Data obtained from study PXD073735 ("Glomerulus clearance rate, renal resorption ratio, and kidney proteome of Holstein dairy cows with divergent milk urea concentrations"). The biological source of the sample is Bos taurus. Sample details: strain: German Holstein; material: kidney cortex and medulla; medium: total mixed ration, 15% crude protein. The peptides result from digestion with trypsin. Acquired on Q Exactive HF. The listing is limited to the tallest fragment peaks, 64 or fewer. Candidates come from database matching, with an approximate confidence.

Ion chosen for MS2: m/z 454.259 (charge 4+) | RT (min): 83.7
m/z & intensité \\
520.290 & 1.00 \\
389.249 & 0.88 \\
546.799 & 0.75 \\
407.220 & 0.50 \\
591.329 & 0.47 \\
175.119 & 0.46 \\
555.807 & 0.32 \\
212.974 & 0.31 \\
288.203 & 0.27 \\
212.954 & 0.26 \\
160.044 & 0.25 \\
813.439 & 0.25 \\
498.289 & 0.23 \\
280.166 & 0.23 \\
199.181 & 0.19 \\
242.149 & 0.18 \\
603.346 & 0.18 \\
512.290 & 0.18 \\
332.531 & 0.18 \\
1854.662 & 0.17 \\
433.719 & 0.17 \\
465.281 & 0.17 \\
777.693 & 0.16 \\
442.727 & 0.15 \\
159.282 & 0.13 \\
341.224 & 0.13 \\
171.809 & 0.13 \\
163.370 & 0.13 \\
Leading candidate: LLHTPHNPISLAMTLR (confidence 99%)
Modified residues: none; Formula: C81H136N24O21S; Theoretical neutral mass: 1813.0033 Da; Backbone bonds with an ion: 9 of 15; Neutral mass: 1813.007 Da; Residues the ladder does not order: L1-T4, P5-N7, P8-I9
Assignments: y4 (520.290); y3 (389.249); b10-H2O^2+ (546.799); b7^2+ (407.220); y5 (591.329); y1 (175.119); b10^2+ (555.807); y2 (288.203); b7 (813.439); a2 (199.181); b11-H2O^2+ (603.346); b9^2+ (512.290); b4 (465.281)